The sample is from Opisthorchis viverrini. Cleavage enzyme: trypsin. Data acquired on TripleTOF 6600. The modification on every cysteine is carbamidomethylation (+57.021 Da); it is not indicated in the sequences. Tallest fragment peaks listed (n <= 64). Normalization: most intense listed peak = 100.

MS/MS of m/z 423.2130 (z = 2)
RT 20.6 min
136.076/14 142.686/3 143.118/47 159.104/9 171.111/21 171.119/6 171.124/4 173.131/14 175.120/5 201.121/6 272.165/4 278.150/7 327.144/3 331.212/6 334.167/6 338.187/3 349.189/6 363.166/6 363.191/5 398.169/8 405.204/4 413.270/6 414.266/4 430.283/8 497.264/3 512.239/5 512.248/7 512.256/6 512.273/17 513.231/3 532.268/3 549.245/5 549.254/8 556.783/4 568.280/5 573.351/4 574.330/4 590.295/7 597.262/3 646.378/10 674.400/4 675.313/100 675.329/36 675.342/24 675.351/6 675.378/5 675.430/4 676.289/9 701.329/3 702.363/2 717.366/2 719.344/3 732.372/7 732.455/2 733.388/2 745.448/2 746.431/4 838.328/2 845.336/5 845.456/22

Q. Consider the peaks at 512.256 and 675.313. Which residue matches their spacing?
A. For a gap of 163.057, the match is tyrosine (Y), with residue mass 163.063.

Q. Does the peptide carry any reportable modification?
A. No, none to report.

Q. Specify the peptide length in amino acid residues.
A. Residue count: 7.

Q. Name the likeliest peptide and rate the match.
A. GLYYAMK
Estimated confidence: highly likely

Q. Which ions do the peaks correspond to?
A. 278.15 [y2+]; 349.19 [y3+]; 512.26 [y4+]; 675.31 [y5+]; 171.11 [b2+]; 568.28 [b5+]; 143.12 [a2+]; 398.17 [int. YYA]; 136.08 [imm(Y)]